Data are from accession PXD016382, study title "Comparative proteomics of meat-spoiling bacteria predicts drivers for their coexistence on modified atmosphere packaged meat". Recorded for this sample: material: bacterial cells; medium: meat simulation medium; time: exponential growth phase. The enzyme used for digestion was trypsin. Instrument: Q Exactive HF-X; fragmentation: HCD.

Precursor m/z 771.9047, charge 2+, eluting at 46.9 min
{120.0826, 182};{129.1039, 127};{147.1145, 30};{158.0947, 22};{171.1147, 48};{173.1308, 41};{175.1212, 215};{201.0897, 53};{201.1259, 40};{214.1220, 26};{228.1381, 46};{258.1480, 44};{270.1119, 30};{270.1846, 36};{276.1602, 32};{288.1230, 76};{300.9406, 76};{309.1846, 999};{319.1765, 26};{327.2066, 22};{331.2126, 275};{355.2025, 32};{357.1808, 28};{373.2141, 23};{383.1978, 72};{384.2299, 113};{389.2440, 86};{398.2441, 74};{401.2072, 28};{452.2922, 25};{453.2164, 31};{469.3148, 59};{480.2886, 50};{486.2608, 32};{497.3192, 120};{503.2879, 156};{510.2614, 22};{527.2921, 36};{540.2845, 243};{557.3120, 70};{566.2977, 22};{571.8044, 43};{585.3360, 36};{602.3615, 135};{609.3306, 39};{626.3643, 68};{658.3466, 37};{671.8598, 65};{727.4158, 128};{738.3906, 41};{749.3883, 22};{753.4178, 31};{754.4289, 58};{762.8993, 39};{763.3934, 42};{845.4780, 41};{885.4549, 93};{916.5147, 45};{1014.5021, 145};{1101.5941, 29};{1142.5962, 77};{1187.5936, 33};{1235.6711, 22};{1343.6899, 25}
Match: AESLKEFTAIYDR
Chance of being right: 99%
PTMs: none | Elemental formula: C69H107N17O23 | Monoisotopic mass: 1541.7726 Da | Intensity explained: 26% | Cleavages seen: 9 of 12 | Residues whose order the peaks leave open: A1-E2, T8-A9, Y11-D12
Peak annotations: immonium F (120.08), y1-NH3 (158.09), y1 (175.12), b2 (201.09), b3-H2O (270.11), b3 (288.12), a4 (373.21), b4-H2O (383.20), b4 (401.21), y3 (453.22), y4 (566.30), y9++ (571.80), b6 (658.35), y11++ (671.86), y6 (738.39), prec-H2O++ (762.90), prec-NH3++ (763.39), y7 (885.45), y8 (1014.50), y9 (1142.60)